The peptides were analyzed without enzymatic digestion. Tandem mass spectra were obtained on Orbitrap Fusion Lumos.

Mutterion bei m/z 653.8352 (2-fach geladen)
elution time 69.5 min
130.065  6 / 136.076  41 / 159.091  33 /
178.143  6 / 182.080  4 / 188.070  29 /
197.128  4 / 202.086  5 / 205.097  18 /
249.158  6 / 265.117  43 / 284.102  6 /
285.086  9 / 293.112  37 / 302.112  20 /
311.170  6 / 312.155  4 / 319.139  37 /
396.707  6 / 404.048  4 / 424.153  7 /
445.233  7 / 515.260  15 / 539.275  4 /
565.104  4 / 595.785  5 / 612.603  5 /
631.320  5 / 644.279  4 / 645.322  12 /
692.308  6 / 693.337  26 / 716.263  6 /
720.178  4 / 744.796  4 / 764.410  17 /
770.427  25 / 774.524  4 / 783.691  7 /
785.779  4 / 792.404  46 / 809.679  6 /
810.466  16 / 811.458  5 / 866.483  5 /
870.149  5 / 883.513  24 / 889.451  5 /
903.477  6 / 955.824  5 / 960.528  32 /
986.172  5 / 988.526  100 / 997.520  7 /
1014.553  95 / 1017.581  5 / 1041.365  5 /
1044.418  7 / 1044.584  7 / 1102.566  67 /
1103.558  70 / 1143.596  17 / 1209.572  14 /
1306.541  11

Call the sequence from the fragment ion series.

Precursor neutral mass is 1305.656 Da (m/z 653.8352, charge state 2+).

Reading from the C-terminal end, the y series starts at water plus a proton (19.018):
y1 205.097: +186.079 = W
y2 319.139: +114.042 = N
y4 515.260: +196.121 = a gap that fits P + V (order open)
y6 770.427: +255.167 = a gap that fits R + V (order open)
y7 883.513: +113.086 = L/I
y8 1014.553: +131.040 = M
y9 1143.596: +129.043 = E
MH+ minus the last y ion: 163.07 = Y

b ions read from the N-terminal end; the starting point is a proton (1.007):
b2 293.112: +292.105 = a gap that fits E + Y (order open)
b3 424.153: +131.041 = M
b5 693.337: +269.184 = a gap that fits L/I + R (order open)
b6 792.404: +99.067 = V
b7 889.451: +97.047 = P
b8 988.526: +99.075 = V
b9 1102.566: +114.040 = N
The last b ion falls 186.09 short of MH+ minus water, which corresponds to W

From b 693.337, y 770.427 and the neutral mass: 156.09 = R

Matched peptide: YEMIRVPVNW. Calculated mass: 1305.654 Da. Note that the steps do not separate L from I.

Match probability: 99%
Assigned peaks: 136.076 imm(Y), 159.091 imm(W), 197.128 internal VP, 205.097 y1, 265.117 a2, 293.112 b2, 302.112 y2-NH3, 311.170 internal PVN, 319.139 y2, 396.707 b6++, 424.153 b3, 445.233 b7++, 515.260 y4, 645.322 p-NH3++, 693.337 b5, 764.410 a6, 770.427 y6, 792.404 b6, 866.483 y7-NH3, 883.513 y7, 889.451 b7, 960.528 a8, 988.526 b8, 997.520 y8-NH3, 1014.553 y8, 1102.566 b9, 1143.596 y9